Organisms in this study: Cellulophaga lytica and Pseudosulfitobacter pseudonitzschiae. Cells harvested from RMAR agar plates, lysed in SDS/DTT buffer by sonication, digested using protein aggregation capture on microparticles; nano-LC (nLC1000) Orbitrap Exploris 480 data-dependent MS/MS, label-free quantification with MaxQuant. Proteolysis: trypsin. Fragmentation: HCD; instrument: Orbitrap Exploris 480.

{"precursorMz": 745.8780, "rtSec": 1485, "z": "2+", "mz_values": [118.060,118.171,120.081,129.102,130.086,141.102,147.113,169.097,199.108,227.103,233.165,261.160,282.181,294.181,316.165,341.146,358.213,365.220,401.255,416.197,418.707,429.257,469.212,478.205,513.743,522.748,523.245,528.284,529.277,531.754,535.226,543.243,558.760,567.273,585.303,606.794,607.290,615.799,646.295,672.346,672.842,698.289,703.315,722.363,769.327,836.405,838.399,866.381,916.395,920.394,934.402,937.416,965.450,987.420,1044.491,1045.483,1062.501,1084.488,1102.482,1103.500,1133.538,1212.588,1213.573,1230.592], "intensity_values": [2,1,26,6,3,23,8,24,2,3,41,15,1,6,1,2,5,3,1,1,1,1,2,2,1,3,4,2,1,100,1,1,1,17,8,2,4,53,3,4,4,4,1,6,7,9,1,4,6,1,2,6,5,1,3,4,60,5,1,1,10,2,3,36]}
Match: FLPAPENHGYAFK [0.99]
Mass error: +4.1 ppm
Explained intensity: 91%
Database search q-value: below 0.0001
Species: Cellulophaga lytica
Measured neutral mass: 1489.741 Da
Order not shown by the fragments: none
Peak labels:
immonium F 120.081
y_1-H2O 129.102
y_1-NH3 130.086
int(PA-CO) 141.102
y_1 147.113
int(PA) 169.097
int(PE-CO) 199.108
int(PE) 227.103
a_2 233.165
b_2 261.160
int(LPA) 282.181
y_2 294.181
int(PEN) 341.146
b_3 358.213
y_3 365.220
y_7++ 418.707
int(PENH) 478.205
y_9-H2O++ 522.748
y_9-NH3++ 523.245
y_4 528.284
y_9++ 531.754
int(PENHG) 535.226
y_10-NH3++ 558.760
y_10++ 567.273
y_5 585.303
y_11-H2O++ 606.794
y_11-NH3++ 607.290
y_11++ 615.799
int(PAPENH) 646.295
y_12++ 672.346
y_12++ isotope 672.842
int(PENHGY) 698.289
y_6 722.363
y_7 836.405
y_8 965.450
y_9-H2O 1044.491
y_9-NH3 1045.483
y_9 1062.501
y_10 1133.538
y_11-H2O 1212.588
y_11-NH3 1213.573
y_11 1230.592